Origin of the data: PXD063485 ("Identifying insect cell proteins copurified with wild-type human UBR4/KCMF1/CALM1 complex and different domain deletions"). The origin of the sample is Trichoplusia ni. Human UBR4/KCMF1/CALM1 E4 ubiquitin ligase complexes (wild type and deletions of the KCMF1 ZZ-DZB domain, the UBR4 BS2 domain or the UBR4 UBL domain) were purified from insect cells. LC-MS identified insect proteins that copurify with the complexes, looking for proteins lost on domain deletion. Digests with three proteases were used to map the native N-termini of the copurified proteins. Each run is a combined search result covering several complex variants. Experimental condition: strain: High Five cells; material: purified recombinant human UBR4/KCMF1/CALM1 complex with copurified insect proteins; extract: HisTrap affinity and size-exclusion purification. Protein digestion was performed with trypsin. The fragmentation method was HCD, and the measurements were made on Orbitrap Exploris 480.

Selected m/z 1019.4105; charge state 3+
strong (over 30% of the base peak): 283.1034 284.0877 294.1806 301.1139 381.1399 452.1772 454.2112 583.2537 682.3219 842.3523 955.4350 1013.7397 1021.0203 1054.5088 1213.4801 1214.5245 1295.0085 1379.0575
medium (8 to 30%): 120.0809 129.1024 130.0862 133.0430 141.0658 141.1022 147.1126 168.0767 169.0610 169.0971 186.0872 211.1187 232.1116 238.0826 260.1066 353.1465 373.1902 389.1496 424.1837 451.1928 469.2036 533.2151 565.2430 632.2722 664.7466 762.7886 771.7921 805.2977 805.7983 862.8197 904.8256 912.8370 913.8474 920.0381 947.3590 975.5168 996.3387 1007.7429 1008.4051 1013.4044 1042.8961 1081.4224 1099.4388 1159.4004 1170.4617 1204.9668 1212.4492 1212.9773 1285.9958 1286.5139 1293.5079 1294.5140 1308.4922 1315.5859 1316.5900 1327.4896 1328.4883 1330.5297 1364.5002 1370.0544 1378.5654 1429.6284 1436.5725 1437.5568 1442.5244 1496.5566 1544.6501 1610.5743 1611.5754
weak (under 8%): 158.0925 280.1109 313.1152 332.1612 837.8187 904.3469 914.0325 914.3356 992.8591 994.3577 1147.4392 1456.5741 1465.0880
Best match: QGDPAYSC[Carbamidomethyl]REC[Carbamidomethyl]GMDNTC[Carbamidomethyl]VLC[Carbamidomethyl]VEC[Carbamidomethyl]FK (confidence 0.99)
Elemental formula: C122H190N36O44S6
Calculated mass: 3055.2061 Da
Mass error: +1.2 ppm
Bond coverage: 16 of 24
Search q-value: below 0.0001
Protein match: E3 ubiquitin-protein ligase (LOC113500132, A0A7E5W7Z3)
Protein positions: 124-148
Organism: Trichoplusia ni
Stretches of unproven order: Q1-G2, P4-A5, S7-M13
Annotation: 147.1126 [y1] | 294.1806 [y2] | 454.2112 [y3] | 583.2537 [y4] | 682.3219 [y5] | 842.3523 [y6] | 955.4350 [y7] | 1054.5088 [y8] | 1214.5245 [y9] | 1315.5859 [y10] | 1429.6284 [y11] | 1544.6501 [y12] | 1212.9773 [y19^2] | 1294.5140 [y20^2] | 1378.5654 [y22^2] | 186.0872 [b2] | 301.1139 [b3] | 469.2036 [b5] | 632.2722 [b6] | 129.1024 [y1-H2O] | 130.0862 [y1-NH3] | 565.2430 [y4-H2O] | 1285.9958 [y20-NH3^2] | 168.0767 [b2-H2O] | 169.0610 [b2-NH3] | 283.1034 [b3-H2O] | 284.0877 [b3-NH3] | 381.1399 [b4-NH3] | 451.1928 [b5-H2O] | 452.1772 [b5-NH3] | 1147.4392 [b10-NH3] | 1364.5002 [b12-NH3] | 1610.5743 [b14-NH3] | 805.2977 [b14-H2O^2] | 912.8370 [b16-H2O^2] | 992.8591 [b17-H2O^2] | 158.0925 [a2] | 1013.4044 [prec-H2O^3] | 1013.7397 [prec-NH3^3] | 141.1022 [PA-CO internal] | 169.0971 [PA internal] | 232.1116 [C[Carbamidomethyl]V-CO internal] | 260.1066 [C[Carbamidomethyl]V internal] | 332.1612 [PAY internal] | 373.1902 [C[Carbamidomethyl]VL internal] | 389.1496 [C[Carbamidomethyl]VE internal] | 533.2151 [SC[Carbamidomethyl]RE internal] | 120.0809 [F immonium] | 133.0430 [C(cam) immonium] | 805.7983 [b14-H2O^2 iso1] | 1295.0085 [y20^2 iso1] | 1316.5900 [y10 iso1] | 1611.5754 [b14-NH3 iso1]